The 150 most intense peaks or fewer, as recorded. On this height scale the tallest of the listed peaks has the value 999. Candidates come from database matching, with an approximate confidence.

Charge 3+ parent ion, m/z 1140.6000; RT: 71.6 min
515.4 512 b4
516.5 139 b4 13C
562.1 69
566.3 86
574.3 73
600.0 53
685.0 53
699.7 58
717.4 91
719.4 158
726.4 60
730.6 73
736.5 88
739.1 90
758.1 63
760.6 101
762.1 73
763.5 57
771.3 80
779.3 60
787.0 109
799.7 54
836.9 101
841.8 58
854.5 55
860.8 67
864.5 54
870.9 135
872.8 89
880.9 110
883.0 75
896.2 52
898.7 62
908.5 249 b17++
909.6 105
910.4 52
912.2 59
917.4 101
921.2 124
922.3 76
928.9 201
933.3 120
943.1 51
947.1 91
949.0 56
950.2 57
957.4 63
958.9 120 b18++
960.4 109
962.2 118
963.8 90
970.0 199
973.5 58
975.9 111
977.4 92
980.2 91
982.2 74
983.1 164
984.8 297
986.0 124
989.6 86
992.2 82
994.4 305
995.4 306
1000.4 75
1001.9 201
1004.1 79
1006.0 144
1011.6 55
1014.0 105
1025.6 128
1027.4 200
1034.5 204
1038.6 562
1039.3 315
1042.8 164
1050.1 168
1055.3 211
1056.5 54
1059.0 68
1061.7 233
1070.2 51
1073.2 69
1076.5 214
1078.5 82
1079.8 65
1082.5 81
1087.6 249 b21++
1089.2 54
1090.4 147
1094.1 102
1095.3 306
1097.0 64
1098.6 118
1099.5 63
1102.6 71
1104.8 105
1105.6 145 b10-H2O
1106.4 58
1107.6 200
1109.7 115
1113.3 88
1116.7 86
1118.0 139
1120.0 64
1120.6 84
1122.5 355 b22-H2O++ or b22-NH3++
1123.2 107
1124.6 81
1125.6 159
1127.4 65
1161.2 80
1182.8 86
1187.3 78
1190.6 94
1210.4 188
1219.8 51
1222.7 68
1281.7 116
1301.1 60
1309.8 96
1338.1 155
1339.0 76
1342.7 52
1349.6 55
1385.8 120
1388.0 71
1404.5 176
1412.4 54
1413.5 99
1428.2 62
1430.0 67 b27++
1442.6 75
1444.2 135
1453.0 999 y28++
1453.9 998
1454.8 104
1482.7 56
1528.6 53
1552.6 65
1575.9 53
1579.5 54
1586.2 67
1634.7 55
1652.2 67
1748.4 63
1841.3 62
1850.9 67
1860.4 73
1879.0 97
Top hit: QDDRPPLTSLLSKPAVPTVASSTDMLHSKLSQ (unlikely, 30%)
Precursor neutral mass: 3418.778 Da

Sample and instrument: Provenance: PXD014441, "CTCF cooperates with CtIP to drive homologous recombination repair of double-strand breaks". Organism of origin: Homo sapiens. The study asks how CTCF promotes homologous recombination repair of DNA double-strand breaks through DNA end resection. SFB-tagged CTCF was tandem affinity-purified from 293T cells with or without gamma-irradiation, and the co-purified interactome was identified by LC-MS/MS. Sample conditions: strain: HEK293T; material: cells; genotype: transient expression of SFB-tagged CTCF; treatment: untreated; dose: 0 Gy; extract: SFB tandem affinity pull-down (streptavidin, S-protein), in-gel trypsin digest. Peptides were produced with trypsin as the protease. Mass spectrometer: Orbitrap Fusion Lumos. Fragmentation method: CID. The fragment scans are low resolution (about ±0.5 m/z).